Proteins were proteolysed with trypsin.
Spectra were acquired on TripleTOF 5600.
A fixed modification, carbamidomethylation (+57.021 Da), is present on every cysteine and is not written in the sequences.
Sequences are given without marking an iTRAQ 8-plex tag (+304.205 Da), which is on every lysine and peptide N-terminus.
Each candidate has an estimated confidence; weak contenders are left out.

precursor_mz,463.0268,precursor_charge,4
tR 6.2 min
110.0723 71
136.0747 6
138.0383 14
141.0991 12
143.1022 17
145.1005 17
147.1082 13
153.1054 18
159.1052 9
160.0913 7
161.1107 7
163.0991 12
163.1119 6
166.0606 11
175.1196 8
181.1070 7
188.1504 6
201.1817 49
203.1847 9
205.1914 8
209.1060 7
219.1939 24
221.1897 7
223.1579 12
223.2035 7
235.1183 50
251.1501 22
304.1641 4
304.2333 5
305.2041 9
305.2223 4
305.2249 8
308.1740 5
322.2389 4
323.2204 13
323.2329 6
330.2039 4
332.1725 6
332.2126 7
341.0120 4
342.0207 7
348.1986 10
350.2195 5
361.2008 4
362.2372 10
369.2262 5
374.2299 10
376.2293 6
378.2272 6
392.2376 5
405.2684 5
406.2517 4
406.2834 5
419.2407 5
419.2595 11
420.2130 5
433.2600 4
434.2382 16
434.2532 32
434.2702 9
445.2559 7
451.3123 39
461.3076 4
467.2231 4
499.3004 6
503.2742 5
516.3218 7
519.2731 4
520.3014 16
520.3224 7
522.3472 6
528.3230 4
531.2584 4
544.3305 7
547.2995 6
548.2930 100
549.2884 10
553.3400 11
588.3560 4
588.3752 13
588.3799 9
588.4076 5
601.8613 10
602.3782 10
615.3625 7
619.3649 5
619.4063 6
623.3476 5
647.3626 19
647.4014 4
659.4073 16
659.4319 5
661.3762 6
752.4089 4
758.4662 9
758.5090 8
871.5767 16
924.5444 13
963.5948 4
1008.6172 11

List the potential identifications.
ENVPPHLVAHK (confidence 99%)

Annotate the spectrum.
110.0723 immonium H; 308.1740 internal VAH; 330.2039 y3(2+); 332.1725 internal PPH; 348.1986 internal PHL; 350.2195 internal HLV; 369.2262 y7(3+); 406.2517 a1; 434.2532 b1; 445.2559 internal PPHL; 451.3123 y1; 520.3014 a2; 531.2584 b2-17; 548.2930 b2; 549.2884 b2 iso1; 553.3400 y7(2+); 588.3752 y2; 601.8613 y8(2+); 615.3625 internal PPHLVA; 619.3649 a3; 647.3626 b3; 659.4073 y3; 758.4662 y4; 871.5767 y5; 1008.6172 y6

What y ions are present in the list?
y1, y2, y3, y4, y5, y6, y7 and y8.